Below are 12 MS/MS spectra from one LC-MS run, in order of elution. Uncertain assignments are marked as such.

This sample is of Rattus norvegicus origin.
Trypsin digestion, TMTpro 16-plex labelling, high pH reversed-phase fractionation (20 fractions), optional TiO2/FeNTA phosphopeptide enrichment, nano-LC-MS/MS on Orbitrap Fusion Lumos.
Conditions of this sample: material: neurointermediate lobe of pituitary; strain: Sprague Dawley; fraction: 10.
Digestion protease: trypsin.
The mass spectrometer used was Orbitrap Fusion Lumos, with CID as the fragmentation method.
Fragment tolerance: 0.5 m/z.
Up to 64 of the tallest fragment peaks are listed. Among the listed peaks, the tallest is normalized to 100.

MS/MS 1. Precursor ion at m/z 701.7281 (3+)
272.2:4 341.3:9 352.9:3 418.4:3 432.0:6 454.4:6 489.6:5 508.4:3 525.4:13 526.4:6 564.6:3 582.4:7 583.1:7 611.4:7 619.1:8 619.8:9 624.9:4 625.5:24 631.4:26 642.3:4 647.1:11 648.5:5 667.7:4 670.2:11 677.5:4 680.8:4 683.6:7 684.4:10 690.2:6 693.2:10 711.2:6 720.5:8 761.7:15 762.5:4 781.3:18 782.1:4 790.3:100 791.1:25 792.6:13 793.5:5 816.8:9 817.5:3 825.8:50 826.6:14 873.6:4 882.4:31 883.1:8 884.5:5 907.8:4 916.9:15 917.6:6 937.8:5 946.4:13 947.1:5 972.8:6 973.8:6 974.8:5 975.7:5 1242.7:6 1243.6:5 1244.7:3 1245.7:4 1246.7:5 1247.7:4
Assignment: LVQLAGTQESVDSAK[TMTpro]PR (99%)
Theoretical neutral mass: 2102.1656 Da; Source protein: Vasopressin-neurophysin 2-copeptin (Avp, P01186)
Fragment assignments: y(2) (272.2); y(9)(2+) (647.1); y(10)(2+) (711.2); y(11)(2+) (761.7); y(12)(2+) (790.3); y(13)(2+) (825.8); y(14)(2+) (882.4); y(15)(2+) (946.4); y(15)(3+) (631.4); b(3) (341.3); b(4) (454.4); b(5) (525.4); b(7) (683.6); b(15)(2+) (916.9); b(5) isotope (526.4)

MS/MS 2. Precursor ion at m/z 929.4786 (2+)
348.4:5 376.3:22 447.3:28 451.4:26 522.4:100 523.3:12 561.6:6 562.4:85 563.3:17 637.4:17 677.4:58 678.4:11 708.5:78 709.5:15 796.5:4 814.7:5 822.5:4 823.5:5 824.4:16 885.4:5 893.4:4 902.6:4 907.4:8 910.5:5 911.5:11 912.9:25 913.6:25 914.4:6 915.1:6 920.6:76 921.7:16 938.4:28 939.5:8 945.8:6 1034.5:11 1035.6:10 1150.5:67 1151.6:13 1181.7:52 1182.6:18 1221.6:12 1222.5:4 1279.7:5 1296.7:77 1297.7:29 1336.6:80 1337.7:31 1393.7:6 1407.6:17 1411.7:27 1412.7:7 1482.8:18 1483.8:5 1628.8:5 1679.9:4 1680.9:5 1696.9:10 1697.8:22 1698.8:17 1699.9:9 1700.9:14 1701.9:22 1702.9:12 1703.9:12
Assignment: [TMTpro]-AAN[Deamidated]DFNPDADAK[TMTpro] (98%)
Theoretical neutral mass: 1856.9402 Da
Fragment assignments: y(1) (451.4); y(2) (522.4); y(3) (637.4); y(4) (708.5); y(5) (823.5); y(7) (1034.5); y(8) (1181.7); y(9) (1296.7); y(10) (1411.7); y(11) (1482.8); b(1) (376.3); b(2) (447.3); b(3) (562.4); b(4) (677.4); b(5) (824.4); b(6) (938.4); b(7) (1035.6); b(8) (1150.5); b(9) (1221.6); b(10) (1336.6); b(11) (1407.6); y(6)-18 (902.6); y(9)-17 (1279.7); y(10)-18 (1393.7); a(1) (348.4); a(5) (796.5); a(6) (910.5); y(2) isotope (523.3); b(3) isotope (563.3); b(4) isotope (678.4); y(4) isotope (709.5); b(6) isotope (939.5); b(8) isotope (1151.6); y(8) isotope (1182.6); b(9) isotope (1222.5); y(9) isotope (1297.7); b(10) isotope (1337.7); y(10) isotope (1412.7); y(11) isotope (1483.8)

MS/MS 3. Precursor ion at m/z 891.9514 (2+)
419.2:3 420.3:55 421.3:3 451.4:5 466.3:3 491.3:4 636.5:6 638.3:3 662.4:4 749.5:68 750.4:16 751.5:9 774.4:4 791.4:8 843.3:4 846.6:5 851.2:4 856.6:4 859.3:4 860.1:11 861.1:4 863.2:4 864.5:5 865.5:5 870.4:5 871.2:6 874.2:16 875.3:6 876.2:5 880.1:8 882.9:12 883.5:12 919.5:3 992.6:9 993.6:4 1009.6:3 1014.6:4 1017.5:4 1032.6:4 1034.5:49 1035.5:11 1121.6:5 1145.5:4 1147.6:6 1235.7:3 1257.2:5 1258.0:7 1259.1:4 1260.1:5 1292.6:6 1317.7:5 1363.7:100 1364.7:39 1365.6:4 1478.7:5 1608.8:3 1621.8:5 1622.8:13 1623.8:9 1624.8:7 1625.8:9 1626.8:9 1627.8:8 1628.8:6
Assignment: [TMTpro]-N[Deamidated]AGNEQDLGIQYR (99%)
Theoretical neutral mass: 1781.8869 Da; Source protein: Catenin alpha-1 (Ctnna1, Q5U302)
Fragment assignments: y(3) (466.3); y(5) (636.5); y(6) (749.5); y(7) (864.5); y(8) (992.6); y(9) (1121.6); y(10) (1235.7); y(11) (1292.6); y(12) (1363.7); b(1) (420.3); b(2) (491.3); b(4) (662.4); b(5) (791.4); b(6) (919.5); b(7) (1034.5); b(8) (1147.6); b(10) (1317.7); b(12) (1608.8); y(7)-18 (846.6); b(5)-17 (774.4); b(7)-17 (1017.5); parent-18(2+) (882.9); b(1) isotope (421.3); y(6) isotope (750.4); y(8) isotope (993.6); b(7) isotope (1035.5); y(12) isotope (1364.7)

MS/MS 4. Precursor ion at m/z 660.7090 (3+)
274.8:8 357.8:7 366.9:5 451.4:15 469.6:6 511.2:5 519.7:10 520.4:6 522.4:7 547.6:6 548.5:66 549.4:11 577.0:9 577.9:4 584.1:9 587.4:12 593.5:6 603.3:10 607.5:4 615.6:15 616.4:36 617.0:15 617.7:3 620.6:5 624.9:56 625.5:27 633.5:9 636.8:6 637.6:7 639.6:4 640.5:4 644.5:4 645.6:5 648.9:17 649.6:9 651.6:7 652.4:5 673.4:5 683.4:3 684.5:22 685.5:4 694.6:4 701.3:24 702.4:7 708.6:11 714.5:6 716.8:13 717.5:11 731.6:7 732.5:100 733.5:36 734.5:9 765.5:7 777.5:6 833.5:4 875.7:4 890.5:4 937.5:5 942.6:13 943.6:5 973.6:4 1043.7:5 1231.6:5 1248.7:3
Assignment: [TMTpro]-VQTVPLTC[Carbamidomethyl]N[Deamidated]NPK[TMTpro] (75%) or [TMTpro]-VQTVPLTC[Carbamidomethyl]NN[Deamidated]PK[TMTpro] (25%)
These differ only in where the modification sits.
Fragment assignments, taking the likeliest candidate: y(1) (451.4); y(2) (548.5); y(2)(2+) (274.8); y(4) (777.5); y(5) (937.5); y(6)(2+) (519.7); y(8) (1248.7); y(8)(2+) (624.9); b(3) (633.5); b(4) (732.5); b(6) (942.6); b(7) (1043.7); b(7)(2+) (522.4); b(10)(2+) (716.8); b(11)(2+) (765.5); y(3)-18 (644.5); b(4)-18 (714.5); b(8)-18(2+) (593.5); y(2) isotope (549.4); b(4) isotope (733.5); b(6) isotope (943.6)

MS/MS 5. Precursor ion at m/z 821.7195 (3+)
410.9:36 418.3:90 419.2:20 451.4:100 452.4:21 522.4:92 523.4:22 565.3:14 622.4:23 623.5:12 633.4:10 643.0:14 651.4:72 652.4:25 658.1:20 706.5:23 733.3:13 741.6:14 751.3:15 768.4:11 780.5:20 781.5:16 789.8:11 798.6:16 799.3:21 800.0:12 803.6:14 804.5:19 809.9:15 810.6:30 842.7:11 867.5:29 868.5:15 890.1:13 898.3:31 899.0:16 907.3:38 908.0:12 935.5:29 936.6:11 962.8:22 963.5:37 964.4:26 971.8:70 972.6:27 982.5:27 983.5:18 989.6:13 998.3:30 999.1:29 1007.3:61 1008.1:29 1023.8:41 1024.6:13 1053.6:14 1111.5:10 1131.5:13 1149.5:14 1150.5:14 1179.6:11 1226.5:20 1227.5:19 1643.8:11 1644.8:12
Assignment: NNYHSEAFSVNFADSEEAK[TMTpro] (99%)
Theoretical neutral mass: 2462.1311 Da
Fragment assignments: y(1) (451.4); y(2) (522.4); y(3) (651.4); y(4) (780.5); y(5) (867.5); y(6) (982.5); y(7) (1053.6); y(9)(2+) (658.1); y(11)(2+) (751.3); b(8) (963.5); b(10) (1149.5); b(13)(2+) (741.6); b(15)(2+) (842.7); b(16)(2+) (907.3); b(17)(2+) (971.8); b(18)(2+) (1007.3); y(3)-18 (633.4); b(10)-18 (1131.5); b(14)-18(2+) (789.8); b(7)-17 or b(14)(2+) (799.3); y(1) isotope (452.4); y(2) isotope (523.4); y(3) isotope (652.4); y(5) isotope (868.5); b(8) isotope (964.4); y(6) isotope (983.5)

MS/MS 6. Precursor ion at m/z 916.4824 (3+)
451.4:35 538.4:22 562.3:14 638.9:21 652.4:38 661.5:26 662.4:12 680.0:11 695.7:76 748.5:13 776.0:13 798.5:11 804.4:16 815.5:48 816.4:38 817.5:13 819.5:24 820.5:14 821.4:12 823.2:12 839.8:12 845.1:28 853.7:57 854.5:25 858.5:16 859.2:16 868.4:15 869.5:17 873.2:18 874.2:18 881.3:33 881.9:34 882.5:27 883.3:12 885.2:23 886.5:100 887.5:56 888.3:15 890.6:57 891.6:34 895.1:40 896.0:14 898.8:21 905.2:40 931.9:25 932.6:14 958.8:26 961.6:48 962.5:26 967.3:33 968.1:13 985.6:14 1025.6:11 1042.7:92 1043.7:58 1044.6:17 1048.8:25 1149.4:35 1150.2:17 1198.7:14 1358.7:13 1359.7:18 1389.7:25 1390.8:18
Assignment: [TMTpro]-AGEVSAAASNNIC[Carbamidomethyl]GVGVAYNSK[TMTpro] (99%)
Theoretical neutral mass: 2746.4205 Da; Source protein: Neuroendocrine convertase 2 (Pcsk2, P28841); Cleavage: one end was not made by the enzyme
Fragment assignments: y(1) (451.4); y(2) (538.4); y(3) (652.4); y(4) (815.5); y(5) (886.5); y(6) (985.6); y(7) (1042.7); y(9) (1198.7); y(10) (1358.7); y(10)(2+) (680.0); b(3) (562.3); b(4) (661.5); b(5) (748.5); b(6) (819.5); b(7) (890.6); b(8) (961.6); b(11)(2+) (638.9); b(12) (1389.7); b(12)(2+) (695.7); b(15)(2+) (853.7); b(16)(2+) (881.9); b(17)(2+) (931.9); b(18)(2+) (967.3); b(19)(2+) (1048.8); b(21)(2+) (1149.4); y(4)-17 (798.5); y(5)-17 (869.5); y(7)-17 (1025.6); y(14)-18(2+) (885.2); b(16)-18(2+) (873.2); b(4) isotope (662.4); b(6) isotope (820.5); y(5) isotope (887.5); b(7) isotope (891.6); b(8) isotope (962.5); y(7) isotope (1043.7); b(12) isotope (1390.8)

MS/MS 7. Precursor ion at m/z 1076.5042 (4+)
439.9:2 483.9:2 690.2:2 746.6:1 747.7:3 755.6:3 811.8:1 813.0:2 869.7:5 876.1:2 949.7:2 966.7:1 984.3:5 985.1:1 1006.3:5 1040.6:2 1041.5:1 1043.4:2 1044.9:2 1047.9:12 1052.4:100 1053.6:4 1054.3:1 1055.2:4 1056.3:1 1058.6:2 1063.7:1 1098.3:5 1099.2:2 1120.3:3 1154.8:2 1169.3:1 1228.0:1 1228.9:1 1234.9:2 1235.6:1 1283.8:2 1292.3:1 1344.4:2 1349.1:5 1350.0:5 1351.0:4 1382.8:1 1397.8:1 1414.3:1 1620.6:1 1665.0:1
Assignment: [TMTpro]-K[TMTpro]GATPAEDDEDNDIDLFGS[Phospho]DEEEEDK[TMTpro]EAAR (85%)
Theoretical neutral mass: 4301.9794 Da
Fragment assignments: y(10)(2+) (755.6); y(11)(2+) (813.0); y(15)(2+) (1055.2); b(4)(2+) (483.9); b(8)(2+) (690.2); b(9)(2+) (747.7); b(11)(2+) (869.7); b(13)(2+) (984.3); b(14)(2+) (1040.6); b(15)(2+) (1098.3); y(13)-98(2+) (876.1); y(15)-98(2+) (1006.3); y(17)-98(2+) (1120.3); y(19)-98(2+) (1234.9); y(25)-98(3+) (1047.9); b(20)-98(2+) (1349.1); parent-98(4+) (1052.4)

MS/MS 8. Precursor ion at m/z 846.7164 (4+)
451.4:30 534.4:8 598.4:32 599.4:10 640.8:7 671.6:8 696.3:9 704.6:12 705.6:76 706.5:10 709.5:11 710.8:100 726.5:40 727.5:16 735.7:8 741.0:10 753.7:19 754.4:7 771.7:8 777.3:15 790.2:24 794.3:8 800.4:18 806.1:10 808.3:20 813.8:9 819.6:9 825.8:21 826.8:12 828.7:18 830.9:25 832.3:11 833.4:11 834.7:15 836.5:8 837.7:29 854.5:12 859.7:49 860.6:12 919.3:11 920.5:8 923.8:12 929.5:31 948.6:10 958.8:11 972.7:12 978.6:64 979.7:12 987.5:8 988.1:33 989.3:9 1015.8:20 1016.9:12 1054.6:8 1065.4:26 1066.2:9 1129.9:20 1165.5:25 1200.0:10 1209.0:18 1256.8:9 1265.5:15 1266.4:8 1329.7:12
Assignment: [TMTpro]-AK[TMTpro]PVFEEPPN[Deamidated]PTNVEASLQQM[Oxidation]K[TMTpro] (70%) or [TMTpro]-AK[TMTpro]PVFEEPPNPTN[Deamidated]VEASLQQM[Oxidation]K[TMTpro] (15%)
These differ only in where the modification sits.
Source protein: Tropomodulin-2 (Tmod2, P70566)
Fragment assignments, taking the likeliest candidate: y(1) (451.4); y(2) (598.4); y(3) (726.5); y(4) (854.5); y(6) (1054.6); y(15)(2+) (988.1); b(6)(2+) (640.8); b(7)(2+) (705.6); b(19)(2+) (1329.7); y(3)-17 (709.5); y(4)-18 (836.5); b(18)-18(2+) (1256.8); y(2) isotope (599.4); y(3) isotope (727.5)

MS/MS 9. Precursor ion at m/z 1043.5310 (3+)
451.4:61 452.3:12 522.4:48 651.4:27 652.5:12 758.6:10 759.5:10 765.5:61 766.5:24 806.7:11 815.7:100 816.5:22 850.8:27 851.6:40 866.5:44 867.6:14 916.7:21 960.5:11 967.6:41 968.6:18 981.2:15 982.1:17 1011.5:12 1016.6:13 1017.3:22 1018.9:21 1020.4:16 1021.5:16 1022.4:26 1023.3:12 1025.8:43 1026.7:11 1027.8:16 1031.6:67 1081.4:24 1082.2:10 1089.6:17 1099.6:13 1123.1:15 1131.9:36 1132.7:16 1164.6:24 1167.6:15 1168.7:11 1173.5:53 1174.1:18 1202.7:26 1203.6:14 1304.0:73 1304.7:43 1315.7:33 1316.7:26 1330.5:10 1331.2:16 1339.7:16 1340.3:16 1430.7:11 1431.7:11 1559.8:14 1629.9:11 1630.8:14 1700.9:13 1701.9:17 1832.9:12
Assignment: [TMTpro]-VEQGNQELLDQAAMEEATTNEAK[TMTpro] as its M+1 isotope (65%) or [TMTpro]-VEQGNQELLDQ[Deamidated]AAMEEATTNEAK[TMTpro] (30%)
The 1 Da shift has two readings: isotope or deamidation.
Source protein: Lipopolysaccharide-responsive and beige-like anchor protein (Lrba, A0A0G2JYR4)
Fragment assignments, taking the likeliest candidate: y(1) (451.4); y(2) (522.4); y(3) (651.4); y(4) (765.5); y(5) (866.5); y(6) (967.6); y(8) (1167.6); y(16)(2+) (1020.4); b(6) (960.5); b(7) (1089.6); b(8) (1202.7); b(9) (1315.7); b(10) (1430.7); b(12) (1629.9); b(12)(2+) (815.7); b(13) (1700.9); b(13)(2+) (850.8); b(14)(2+) (916.7); b(15)(2+) (981.2); b(17)(2+) (1081.4); b(18)(2+) (1131.9); b(21)(2+) (1304.0); b(12)-18(2+) (806.7); y(1) isotope (452.3); y(3) isotope (652.5); y(4) isotope (766.5); y(5) isotope (867.6); y(6) isotope (968.6); y(8) isotope (1168.7); b(8) isotope (1203.6); b(9) isotope (1316.7); b(10) isotope (1431.7); b(13) isotope (1701.9)

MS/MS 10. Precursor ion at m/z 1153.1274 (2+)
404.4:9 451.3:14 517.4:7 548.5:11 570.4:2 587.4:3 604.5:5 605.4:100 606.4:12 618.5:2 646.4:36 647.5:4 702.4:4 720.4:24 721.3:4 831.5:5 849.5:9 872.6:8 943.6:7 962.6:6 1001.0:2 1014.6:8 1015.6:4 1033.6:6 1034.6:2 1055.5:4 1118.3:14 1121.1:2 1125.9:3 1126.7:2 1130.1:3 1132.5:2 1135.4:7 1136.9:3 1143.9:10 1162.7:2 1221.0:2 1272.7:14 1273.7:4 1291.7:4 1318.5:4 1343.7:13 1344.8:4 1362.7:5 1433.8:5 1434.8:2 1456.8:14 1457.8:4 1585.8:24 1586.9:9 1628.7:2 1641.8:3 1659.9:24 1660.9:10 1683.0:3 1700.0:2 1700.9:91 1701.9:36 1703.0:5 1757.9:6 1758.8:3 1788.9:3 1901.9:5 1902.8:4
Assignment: [TMTpro]-VLEPEAAEEALEN[Deamidated]GPK[TMTpro] (99%)
Theoretical neutral mass: 2304.2346 Da; Source protein: Golgi resident protein GCP60 (Acbd3, Q7TNY6)
Fragment assignments: y(1) (451.3); y(2) (548.5); y(3) (605.4); y(4) (720.4); y(5) (849.5); y(6) (962.6); y(7) (1033.6); y(8) (1162.7); y(9) (1291.7); y(10) (1362.7); y(11) (1433.8); y(13) (1659.9); y(14) (1788.9); y(15) (1901.9); b(1) (404.4); b(2) (517.4); b(3) (646.4); b(5) (872.6); b(6) (943.6); b(7) (1014.6); b(9) (1272.7); b(10) (1343.7); b(11) (1456.8); b(12) (1585.8); b(13) (1700.9); b(14) (1757.9); y(3)-18 (587.4); y(4)-18 (702.4); y(5)-18 (831.5); y(13)-18 (1641.8); b(13)-18 (1683.0); a(3) (618.5); parent-18(2+) (1143.9); y(3) isotope (606.4); b(3) isotope (647.5); y(4) isotope (721.3); y(7) isotope (1034.6); y(11) isotope (1434.8); b(11) isotope (1457.8); b(12) isotope (1586.9); y(13) isotope (1660.9); b(13) isotope (1701.9); b(14) isotope (1758.8); y(15) isotope (1902.8)

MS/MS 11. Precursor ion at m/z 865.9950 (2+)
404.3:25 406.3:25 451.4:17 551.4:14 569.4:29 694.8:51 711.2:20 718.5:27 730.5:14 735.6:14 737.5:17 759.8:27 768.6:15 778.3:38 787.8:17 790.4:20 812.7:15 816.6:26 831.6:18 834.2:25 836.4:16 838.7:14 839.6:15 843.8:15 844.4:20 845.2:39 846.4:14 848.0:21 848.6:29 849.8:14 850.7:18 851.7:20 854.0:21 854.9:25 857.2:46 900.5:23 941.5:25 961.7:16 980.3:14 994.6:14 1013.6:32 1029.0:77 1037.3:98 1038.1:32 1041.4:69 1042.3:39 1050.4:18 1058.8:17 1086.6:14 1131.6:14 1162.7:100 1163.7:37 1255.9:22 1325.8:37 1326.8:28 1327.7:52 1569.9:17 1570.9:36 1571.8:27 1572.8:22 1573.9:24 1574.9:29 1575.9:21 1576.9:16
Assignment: [TMTpro]-TYPAYLPLYVAR (65%)
Fragment assignments: y(6) (718.5); y(7) (831.6); y(8) (994.6); y(10) (1162.7); y(11) (1325.8); b(1) (406.3); b(2) (569.4); b(4) (737.5); b(5) (900.5); b(6) (1013.6); b(2)-18 (551.4); parent-18(2+) (857.2); y(10) isotope (1163.7); y(11) isotope (1326.8)

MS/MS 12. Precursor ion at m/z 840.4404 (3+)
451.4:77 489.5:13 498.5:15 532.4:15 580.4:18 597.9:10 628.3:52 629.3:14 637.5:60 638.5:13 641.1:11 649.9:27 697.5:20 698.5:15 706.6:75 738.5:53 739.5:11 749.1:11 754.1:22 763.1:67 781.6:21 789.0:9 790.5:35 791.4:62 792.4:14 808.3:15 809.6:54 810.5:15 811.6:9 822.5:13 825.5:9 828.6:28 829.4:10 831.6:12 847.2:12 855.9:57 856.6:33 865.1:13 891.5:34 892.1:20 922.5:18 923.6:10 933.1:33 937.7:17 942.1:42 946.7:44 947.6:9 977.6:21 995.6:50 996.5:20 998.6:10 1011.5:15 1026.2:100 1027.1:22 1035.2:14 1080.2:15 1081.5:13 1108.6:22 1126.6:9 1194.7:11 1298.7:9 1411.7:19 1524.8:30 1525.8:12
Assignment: [TMTpro]-SSTPNGYDN[Deamidated]GIIWATWK[TMTpro] (95%)
Theoretical neutral mass: 2518.2989 Da; Source protein: Fibrinogen gamma chain (Fgg, P02680)
Fragment assignments: y(1) (451.4); y(2) (637.5); y(3) (738.5); y(4) (809.6); y(5) (995.6); y(5)(2+) (498.5); y(6) (1108.6); y(12)(2+) (865.1); b(3) (580.4); b(5) (791.4); b(7) (1011.5); b(8) (1126.6); b(10) (1298.7); b(10)(2+) (649.9); b(11) (1411.7); b(11)(2+) (706.6); b(12) (1524.8); b(12)(2+) (763.1); b(13)(2+) (855.9); b(14)(2+) (891.5); b(15)(2+) (942.1); b(16)(2+) (1035.2); y(5)-18 (977.6); b(12)-18(2+) (754.1); b(13)-18(2+) (847.2); b(15)-18(2+) (933.1); b(16)-18(2+) (1026.2); y(9)(2+) or b(11)-18(2+) (697.5); y(2) isotope (638.5); y(3) isotope (739.5); y(4) isotope (810.5); y(5) isotope (996.5); b(12) isotope (1525.8)